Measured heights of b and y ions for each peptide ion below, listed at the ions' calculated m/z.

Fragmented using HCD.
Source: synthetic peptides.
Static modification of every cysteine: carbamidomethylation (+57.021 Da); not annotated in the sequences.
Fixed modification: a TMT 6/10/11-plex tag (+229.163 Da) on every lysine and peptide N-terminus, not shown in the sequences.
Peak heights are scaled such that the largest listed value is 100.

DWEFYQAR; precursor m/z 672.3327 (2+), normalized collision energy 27
175.12   82% "y1"; 246.16   9% "y2"; 345.20   100% "b1";
374.21   6% "y3"; 531.28   13% "b2"; 537.28   8% "y4";
660.32   72% "b3"; 684.35   51% "y5"; 807.39   55% "b4";
813.39   14% "y6"; 970.45   31% "b5"; 999.47   41% "y7";
1098.51   25% "b6"; 1169.55   19% "b7"

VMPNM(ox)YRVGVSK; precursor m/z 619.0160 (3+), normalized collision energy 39
329.24   100% "b1"; 376.28   42% "y1"; 437.79   9% "y6²⁺";
460.28   65% "b2"; 463.31   67% "y2"; 519.32   24% "y7²⁺";
562.38   20% "y3"; 569.29   6% "b7²⁺"; 618.83   60% "b8²⁺";
671.37   23% "b4"; 698.38   5% "y10²⁺"; 718.47   48% "y5";
763.90   4% "y11²⁺"

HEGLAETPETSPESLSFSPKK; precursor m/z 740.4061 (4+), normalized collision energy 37
184.12   2% "b1²⁺"; 248.64   8% "b2²⁺"; 277.15   51% "b3²⁺";
333.69   46% "b4²⁺"; 367.23   52% "b1"; 369.21   33% "b5²⁺";
376.28   38% "y1"; 415.80   30% "y3²⁺"; 433.73   24% "b6²⁺";
459.31   31% "y4²⁺"; 484.26   7% "b7²⁺"; 496.27   43% "b2";
526.65   1% "y10³⁺"; 532.85   21% "y5²⁺"; 553.29   100% "b3";
576.36   48% "y6²⁺"; 597.30   2% "b9²⁺"; 632.91   17% "y7²⁺";
666.38   95% "b4"; 676.42   42% "y8²⁺"; 733.53   6% "y2";
737.41   68% "b5"; 740.94   24% "y9²⁺"; 789.47   68% "y10²⁺";
830.59   57% "y3"; 832.98   12% "y11²⁺"; 866.46   74% "b6";
883.51   9% "y12²⁺"; 917.62   39% "y4"; 948.03   4% "y13²⁺";
967.50   25% "b7"; 1064.69   16% "y5"; 1151.72   27% "y6";
1264.80   6% "y7"; 1351.83   7% "y8"; 1480.88   2% "y9"

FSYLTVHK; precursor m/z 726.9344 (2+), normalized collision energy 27
376.28   100% "y1"; 377.24   55% "b1"; 464.27   24% "b2";
513.33   88% "y2"; 612.40   34% "y3"; 627.33   34% "b3";
713.45   45% "y4"; 740.42   40% "b4"; 826.53   34% "y5";
841.47   29% "b5"; 940.53   31% "b6"; 1076.63   31% "y7";
1077.59   50% "b7"

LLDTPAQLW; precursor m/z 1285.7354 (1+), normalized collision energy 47
205.10   4% "y1"; 318.18   2% "y2"; 343.25   82% "b1";
456.34   27% "b2"; 571.37   100% "b3"; 672.41   6% "b4";
769.47   2% "b5"; 840.50   1% "b6"

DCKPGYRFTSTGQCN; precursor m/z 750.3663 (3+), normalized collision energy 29
133.06   20% "y1"; 293.09   81% "y2"; 345.20   53% "b1";
421.15   4% "y3"; 431.75   48% "b3²⁺"; 505.23   9% "b2";
508.78   5% "b5²⁺"; 590.32   11% "b6²⁺"; 668.37   16% "b7²⁺";
792.42   8% "b9²⁺"; 835.94   9% "b10²⁺"; 862.49   8% "b3";
886.46   21% "b11²⁺"; 914.97   49% "b12²⁺"; 952.95   16% "y14²⁺";
979.00   100% "b13²⁺"; 1387.61   10% "y12"

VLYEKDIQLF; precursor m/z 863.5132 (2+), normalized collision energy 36
166.09   3% "y1"; 329.24   26% "b1"; 442.32   18% "b2";
546.35   6% "b5²⁺"; 603.86   100% "b6²⁺"; 605.39   10% "b3";
660.40   24% "b7²⁺"; 724.43   65% "b8²⁺"; 734.43   13% "b4";
780.97   16% "b9²⁺"; 992.60   8% "y6"; 1121.64   5% "y7";
1206.71   10% "b6"; 1284.70   9% "y8"; 1319.80   3% "b7";
1397.79   15% "y9"

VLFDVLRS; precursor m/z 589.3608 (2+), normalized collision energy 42
106.05   1% "y1"; 262.15   6% "y2"; 329.24   36% "b1";
375.24   6% "y3"; 442.32   28% "b2"; 474.30   57% "y4";
536.84   3% "b7²⁺"; 704.42   100% "b4"; 736.40   6% "y6";
803.49   23% "b5"; 849.48   14% "y7"; 916.57   6% "b6"

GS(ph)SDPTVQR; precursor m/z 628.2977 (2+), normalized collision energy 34
175.12   16% "y1"; 287.19   4% "b1"; 303.18   4% "y2";
402.25   1% "y3"; 454.19   4% "b2"; 600.35   100% "y5";
656.25   35% "b4"; 802.41   4% "y7"; 854.35   1% "b6";
953.42   1% "b7"; 1081.48   1% "b8"

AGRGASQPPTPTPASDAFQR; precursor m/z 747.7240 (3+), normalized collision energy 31
120.08   4% "immonium F"; 175.12   16% "y1"; 257.67   2% "b3²⁺";
286.18   1% "b4²⁺"; 301.21   2% "b1"; 303.18   2% "y2";
321.70   1% "b5²⁺"; 365.21   6% "b6²⁺"; 429.24   56% "b7²⁺";
446.22   33% "y8²⁺"; 450.25   3% "y3"; 477.77   55% "b8²⁺";
496.74   3% "y9²⁺"; 521.28   68% "y4"; 526.30   18% "b9²⁺";
545.27   10% "y10²⁺"; 576.82   100% "b10²⁺"; 595.79   1% "y11²⁺";
625.35   6% "b11²⁺"; 636.31   4% "y5"; 644.32   3% "y12²⁺";
675.87   61% "b12²⁺"; 692.85   90% "y13²⁺"; 723.34   9% "y6";
729.42   4% "b6"; 759.91   6% "b14²⁺"; 794.38   7% "y7";
803.43   3% "b15²⁺"; 857.48   52% "b7"; 860.94   78% "b16²⁺";
864.42   5% "y17²⁺"; 891.43   62% "y8"; 896.46   17% "b17²⁺";
954.53   1% "b8"; 970.00   10% "b18²⁺"; 970.98   4% "y19²⁺";
992.48   9% "y9"; 1034.03   13% "b19²⁺"; 1089.53   78% "y10";
1152.63   21% "b10"; 1190.58   12% "y11"; 1287.63   24% "y12";
1350.73   6% "b12"; 1384.69   16% "y13"

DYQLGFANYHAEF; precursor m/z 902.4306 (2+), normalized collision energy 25
345.20   14% "b1"; 503.22   21% "y4"; 508.26   2% "b2";
636.32   4% "b3"; 666.29   4% "y5"; 719.85   67% "b10²⁺";
749.40   9% "b4"; 755.37   78% "b11²⁺"; 780.33   4% "y6";
806.42   10% "b5"; 819.89   100% "b12²⁺"; 851.37   5% "y7";
953.49   8% "b6"; 1024.53   8% "b7"; 1055.46   2% "y9";
1138.57   11% "b8"; 1301.64   20% "b9"

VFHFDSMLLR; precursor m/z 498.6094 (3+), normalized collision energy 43
175.12   33% "y1"; 288.20   6% "y2"; 307.19   8% "b3²⁺";
329.24   83% "b1"; 401.29   6% "y3"; 438.23   10% "b5²⁺";
476.31   100% "b2"; 481.75   7% "b6²⁺"; 532.33   5% "y4";
613.37   14% "b3"; 619.36   33% "y5"; 734.39   23% "y6";
881.45   12% "y7"